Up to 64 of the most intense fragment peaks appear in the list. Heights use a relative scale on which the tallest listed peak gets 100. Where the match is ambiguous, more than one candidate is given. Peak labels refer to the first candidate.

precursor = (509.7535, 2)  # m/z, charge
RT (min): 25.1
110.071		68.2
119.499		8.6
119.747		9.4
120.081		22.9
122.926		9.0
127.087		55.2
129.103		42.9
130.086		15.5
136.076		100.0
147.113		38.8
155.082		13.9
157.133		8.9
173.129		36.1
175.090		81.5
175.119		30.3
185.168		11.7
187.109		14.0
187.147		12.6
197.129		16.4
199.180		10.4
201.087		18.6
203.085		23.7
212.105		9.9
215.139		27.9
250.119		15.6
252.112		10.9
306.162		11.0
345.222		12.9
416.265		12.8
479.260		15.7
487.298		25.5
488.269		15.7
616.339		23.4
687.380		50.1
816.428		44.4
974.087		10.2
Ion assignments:
- 175.090: a2
- 687.380: y7
- 816.428: y8
- 175.119: y1
- 487.298: y5
- 203.085: b2
- 616.339: y6
- 345.222: y3
- 416.265: y4
Proposed peptides: {"AMEAEAAGLR": "very strong"}
Modified residues: none
Error: +1.1 ppm
Matched intensity: 33%
Bond coverage: 7 of 9
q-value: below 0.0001
Protein match: Myosin-14 (MYH14, Q7Z406)
Species: Homo sapiens
Residues the ladder does not order: A1-M2, G8-L9

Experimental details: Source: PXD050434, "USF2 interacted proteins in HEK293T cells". This one is from Homo sapiens. Recorded for this sample: strain: HEK293T; material: cells; genotype: overexpression of GFP-USF2; treatment: GFP-Trap pull-down (bait GFP-USF2); extract: GFP-Trap eluate. Digestion enzyme: trypsin. These are HCD spectra acquired on Orbitrap Exploris 240.